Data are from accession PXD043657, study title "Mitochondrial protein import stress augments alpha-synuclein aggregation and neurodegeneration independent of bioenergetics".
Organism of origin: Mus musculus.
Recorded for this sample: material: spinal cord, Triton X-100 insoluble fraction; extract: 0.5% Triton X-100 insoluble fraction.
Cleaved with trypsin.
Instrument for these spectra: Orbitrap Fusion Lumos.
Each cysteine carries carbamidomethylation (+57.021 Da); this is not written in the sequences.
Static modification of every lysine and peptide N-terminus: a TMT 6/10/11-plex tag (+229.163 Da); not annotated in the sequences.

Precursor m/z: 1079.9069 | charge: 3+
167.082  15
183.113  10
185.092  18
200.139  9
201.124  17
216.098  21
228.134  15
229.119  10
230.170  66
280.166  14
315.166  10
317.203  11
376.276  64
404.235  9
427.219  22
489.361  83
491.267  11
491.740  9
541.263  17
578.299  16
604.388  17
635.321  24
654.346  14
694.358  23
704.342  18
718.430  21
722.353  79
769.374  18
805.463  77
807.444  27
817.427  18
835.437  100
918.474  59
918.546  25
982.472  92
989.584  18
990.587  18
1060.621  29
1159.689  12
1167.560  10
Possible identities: {"SSSSGSLM[Oxidation]PSLENLDLSQVAAISNDLK": 0.99}
Elemental formula: C131[13C]8H235N33[15N]2O50S | Error: +4.2 ppm | Matched intensity: 96% | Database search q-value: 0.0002 | Protein's organism: Mus musculus | Measured neutral mass: 3236.699 Da | Specificity: one end was not made by the enzyme | Order not fixed by the main ion series: P9-Q18
Assigned peaks:
internal-PS-H2O 167.082
internal-SL-H2O 183.113
internal-PS 185.092
internal-NL-CO 200.139
internal-SL 201.124
internal-SQ 216.098
internal-NL 228.134
internal-LD 229.119
cleaved tag 230.170
internal-SQV 315.166
b1 317.203
y1 376.276
b2 404.235
internal-PSLE 427.219
y2 489.361
b3 491.267
internal-PSLEN 541.263
b4 578.299
y3 604.388
b5 635.321
internal-PSLENL 654.346
a6 694.358
b6-H2O 704.342
y4 718.430
b6 722.353
y5 805.463
a7 807.444
b7-H2O 817.427
b7 835.437
b8-CH4SO 918.474
y6 918.546
b8 982.472
y7 989.584
y7+i 990.587
y8 1060.621
y9 1159.689